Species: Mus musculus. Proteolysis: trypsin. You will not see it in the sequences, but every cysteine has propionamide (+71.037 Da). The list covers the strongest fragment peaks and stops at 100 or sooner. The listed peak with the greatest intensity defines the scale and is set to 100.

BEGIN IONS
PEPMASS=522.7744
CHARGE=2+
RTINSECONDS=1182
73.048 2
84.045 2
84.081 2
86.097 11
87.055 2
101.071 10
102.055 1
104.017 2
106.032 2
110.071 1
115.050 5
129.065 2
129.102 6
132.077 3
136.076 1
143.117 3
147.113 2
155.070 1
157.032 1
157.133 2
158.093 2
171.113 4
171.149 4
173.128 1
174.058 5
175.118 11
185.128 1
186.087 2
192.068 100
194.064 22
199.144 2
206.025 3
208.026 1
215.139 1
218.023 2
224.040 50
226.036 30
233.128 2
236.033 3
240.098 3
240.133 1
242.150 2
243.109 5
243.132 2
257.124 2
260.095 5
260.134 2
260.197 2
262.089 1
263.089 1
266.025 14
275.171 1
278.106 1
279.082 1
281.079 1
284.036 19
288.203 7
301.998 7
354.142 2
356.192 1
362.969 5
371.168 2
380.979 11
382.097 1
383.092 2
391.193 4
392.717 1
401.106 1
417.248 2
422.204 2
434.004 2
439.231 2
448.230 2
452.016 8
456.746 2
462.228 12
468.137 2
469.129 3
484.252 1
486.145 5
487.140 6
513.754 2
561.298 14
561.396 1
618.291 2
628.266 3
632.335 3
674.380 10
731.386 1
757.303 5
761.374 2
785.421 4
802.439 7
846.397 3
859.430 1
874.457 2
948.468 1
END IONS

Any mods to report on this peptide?
Modifications to report: none.

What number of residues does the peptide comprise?
Number of residues: 10.

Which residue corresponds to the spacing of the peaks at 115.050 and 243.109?
The separation is 128.059, consistent with glutamine (Q) at residue mass 128.059.

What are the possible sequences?
GGQQLVASER (confidence 99%)

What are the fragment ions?
175.118 -> y1, 391.193 -> y3, 462.228 -> y4, 561.298 -> y5, 674.380 -> y6, 802.439 -> y7, 115.050 -> b2, 243.109 -> b3, 371.168 -> b4, 484.252 -> b5, 158.093 -> y1-NH3, 785.421 -> y7-NH3, 392.717 -> y7-H2O^2, 456.746 -> y8-H2O^2, 354.142 -> b4-NH3, 87.055 -> a2, 84.045 -> imm. E-H2O, 86.097 -> imm. L/I, 101.071 -> imm. Q, 102.055 -> imm. E

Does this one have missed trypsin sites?
Zero.

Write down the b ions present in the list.
b2, b3, b4 and b5.

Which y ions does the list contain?
y1, y3, y4, y5, y6 and y7.